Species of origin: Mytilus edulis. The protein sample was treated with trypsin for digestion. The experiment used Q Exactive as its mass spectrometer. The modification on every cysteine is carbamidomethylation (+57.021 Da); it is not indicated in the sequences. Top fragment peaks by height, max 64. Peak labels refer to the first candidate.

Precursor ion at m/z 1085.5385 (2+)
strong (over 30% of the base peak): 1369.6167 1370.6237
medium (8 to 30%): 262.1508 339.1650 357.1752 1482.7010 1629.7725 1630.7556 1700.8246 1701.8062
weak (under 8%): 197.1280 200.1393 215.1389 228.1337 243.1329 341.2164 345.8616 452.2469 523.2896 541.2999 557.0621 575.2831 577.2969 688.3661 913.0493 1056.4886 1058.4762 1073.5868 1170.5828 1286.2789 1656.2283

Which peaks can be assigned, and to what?
262.15 → y2 +SR
577.30 → y5 +SLD
1056.49 → y9
1369.62 → y12 +PSE
1482.70 → y13 +L
1629.77 → y14 +F
1700.82 → y15 +A
243.13 → b2 +EI
357.18 → b3 +N
541.30 → b5 +IA
688.37 → b6 +F
339.17 → b3-H2O
452.25 → b4-H2O
523.29 → b5-H2O
215.14 → a2
200.14 → internal IN-CO
228.13 → internal IN
341.22 → internal INI
1370.62 → y12 13C

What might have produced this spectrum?
EINIAFLPSESQTYSLDSR
Confidence in the match: 0.99
Lower-ranked matches: nothing close

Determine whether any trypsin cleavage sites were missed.
No missed sites.

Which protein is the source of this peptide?
STXBP1 (MEDL_53419, A0A8S3U5K4), residues 129 to 147; number of other genes with the same peptide: 1.

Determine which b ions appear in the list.
b2, b3, b5 and b6.